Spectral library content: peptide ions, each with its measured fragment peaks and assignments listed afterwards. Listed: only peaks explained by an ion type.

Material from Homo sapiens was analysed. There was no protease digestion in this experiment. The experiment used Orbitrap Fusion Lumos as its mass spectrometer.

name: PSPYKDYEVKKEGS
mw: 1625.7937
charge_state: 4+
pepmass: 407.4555
mz: [106.050,136.076,157.097,167.082,185.092,233.129,261.124,264.135,292.167,420.210,548.306,647.374,758.408,776.418,796.355,939.481,1036.497,1054.508,1164.592,1182.604,1327.659,1345.667,1442.720,1529.752,1626.804]
intensity: [7,31,37,10,28,21,9,9,7,24,38,45,14,18,9,35,6,55,9,41,8,47,100,43,45]
assignment: ["y1","Y immonium","a2","b2-H2O","b2","int. PY-CO","int. PY","b3-H2O","int. YK","y4","y5","y6","y7-H2O","y7","int. PYKDYE","y8","y9-H2O","y9","y10-H2O","y10","y11-H2O","y11","y12","y13","prec"]
Match confidence: high, 99%

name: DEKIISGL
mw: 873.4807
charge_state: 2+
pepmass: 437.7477
mz: [132.102,145.061,171.114,189.124,201.124,217.083,245.078,258.146,276.157,355.163,355.272,371.231,373.173,389.241,468.247,486.258,571.347,599.342,612.410,630.421,668.364,686.375,725.386,743.396]
intensity: [99,17,10,100,10,47,19,9,33,16,11,12,29,9,46,98,23,39,9,74,9,20,12,32]
assignment: ["y1","int. SG","y2-H2O","y2","int. IS","a2","b2","y3-H2O","y3","b3-H2O","int. KII","y4-H2O","b3","y4","b4-H2O","b4","a5","b5","y6-H2O","y6","b6-H2O","b6","b7-H2O","b7"]
Match confidence: high, 99%

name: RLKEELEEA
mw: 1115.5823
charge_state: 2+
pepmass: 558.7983
mz: [102.055,201.088,219.099,270.194,330.131,398.289,509.321,527.332,549.796,638.365,656.376,741.466,769.461,870.508,880.493,898.503,1009.536,1027.547,1116.594]
intensity: [6,18,3,2,3,2,3,3,4,4,14,16,21,21,6,53,4,23,100]
assignment: ["E immonium","y2-H2O","y2","b2","y3-H2O","b3","b4-H2O","b4","prec-H2O^2","b5-H2O","b5","a6","b6","a7","b7-H2O","b7","b8-H2O","b8","prec"]
Match confidence: high, 99%

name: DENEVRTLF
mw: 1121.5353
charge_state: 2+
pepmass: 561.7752
mz: [120.081,166.087,187.145,215.140,217.083,226.083,244.094,245.078,359.121,488.164,536.321,635.390,743.335,746.422,764.433,816.387,826.373,827.361,844.383,861.451,878.476,929.472,940.442,957.467]
intensity: [17,23,4,4,39,3,7,31,9,9,33,55,15,4,38,5,11,5,41,14,100,20,8,32]
assignment: ["F immonium","y1","int. TL-CO","int. TL","a2","int. EN-H2O","int. EN","b2","b3","b4","y4","y5","b6","y6-H2O","y6","a7","b7-H2O","b7-NH3","b7","y7-NH3","y7","a8","b8-NH3","b8"]
Match confidence: high, 99%

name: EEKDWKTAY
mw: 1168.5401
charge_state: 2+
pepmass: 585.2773
mz: [136.076,173.093,182.082,231.098,241.083,253.119,259.093,482.263,484.206,502.216,668.343,670.286,688.296,783.370,798.381,816.392,899.429,911.466,917.440,970.466,988.477,1022.497,1040.505,1169.551]
intensity: [8,12,30,13,8,21,6,15,21,8,17,18,8,26,23,11,32,68,12,59,25,13,16,100]
assignment: ["Y immonium","int. TA","y1","a2","b2-H2O","y2","b2","y4","b4-H2O","b4","y5","b5-H2O","b5","y6","b6-H2O","b6","b7-H2O","y7","b7","b8-H2O","b8","y8-H2O","y8","prec"]
Match confidence: high, 99%